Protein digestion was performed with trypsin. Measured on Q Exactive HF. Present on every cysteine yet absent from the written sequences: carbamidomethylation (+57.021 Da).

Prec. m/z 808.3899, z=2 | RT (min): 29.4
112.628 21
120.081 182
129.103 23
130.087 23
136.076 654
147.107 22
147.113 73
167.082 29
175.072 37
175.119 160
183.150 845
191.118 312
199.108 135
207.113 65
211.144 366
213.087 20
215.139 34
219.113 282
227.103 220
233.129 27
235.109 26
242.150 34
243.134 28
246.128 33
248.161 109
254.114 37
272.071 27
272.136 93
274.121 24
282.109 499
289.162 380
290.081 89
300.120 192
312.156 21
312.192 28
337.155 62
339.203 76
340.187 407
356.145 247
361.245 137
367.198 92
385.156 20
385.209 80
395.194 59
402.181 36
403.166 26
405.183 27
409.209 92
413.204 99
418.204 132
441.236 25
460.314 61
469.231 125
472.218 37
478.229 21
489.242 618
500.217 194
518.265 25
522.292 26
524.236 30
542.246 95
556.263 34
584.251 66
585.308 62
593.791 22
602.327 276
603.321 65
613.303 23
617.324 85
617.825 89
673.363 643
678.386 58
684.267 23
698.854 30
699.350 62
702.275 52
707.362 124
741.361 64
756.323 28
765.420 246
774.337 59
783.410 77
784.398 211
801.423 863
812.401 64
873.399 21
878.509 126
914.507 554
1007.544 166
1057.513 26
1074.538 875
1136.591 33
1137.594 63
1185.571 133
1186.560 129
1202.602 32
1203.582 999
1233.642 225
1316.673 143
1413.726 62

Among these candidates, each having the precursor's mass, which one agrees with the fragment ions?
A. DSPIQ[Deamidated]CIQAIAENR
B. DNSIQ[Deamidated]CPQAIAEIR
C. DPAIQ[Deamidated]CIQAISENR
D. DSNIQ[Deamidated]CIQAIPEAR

A - DSPIQ[Deamidated]CIQAIAENR. Count the b and y ions that match: 17 for A, 2 for B, 5 for C and 4 for D.

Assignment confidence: almost certain
Peak labels: 1203.582 -> y10, 1074.538 -> y9, 801.423 -> y7, 183.150 -> PI-CO internal, 673.363 -> y6, 489.242 -> y4, 914.507 -> y8, 282.109 -> b3-H2O, 340.187 -> PIQ[Deamidated] internal, 289.162 -> y2, 211.144 -> PI internal, 602.327 -> y5, 784.398 -> y7-NH3, 500.217 -> PIQ[Deamidated]C internal, 300.120 -> b3, 175.119 -> y1, 1316.673 -> y11, 1185.571 -> y10-H2O, 418.204 -> y3, 1186.560 -> y10-NH3, 707.362 -> y12++, 413.204 -> b4, 542.246 -> b5, 272.136 -> y2-NH3, 290.081 -> Q[Deamidated]C internal, 385.209 -> a4, 783.410 -> y7-H2O, 741.361 -> PIQ[Deamidated]CIQ internal, 1413.726 -> y12, 395.194 -> b4-H2O, 702.275 -> b6, 472.218 -> y4-NH3, 175.072 -> a2, 402.181 -> CIQ internal, 242.150 -> IQ internal, 215.139 -> IQ[Deamidated]-CO internal, 246.128 -> CI-CO internal, 698.854 -> y12-NH3++, 524.236 -> b5-H2O, 243.134 -> IQ[Deamidated] internal, 403.166 -> IQ[Deamidated]C internal, 1057.513 -> y9-NH3, 274.121 -> CI internal, 684.267 -> b6-H2O, 613.303 -> PIQ[Deamidated]CI internal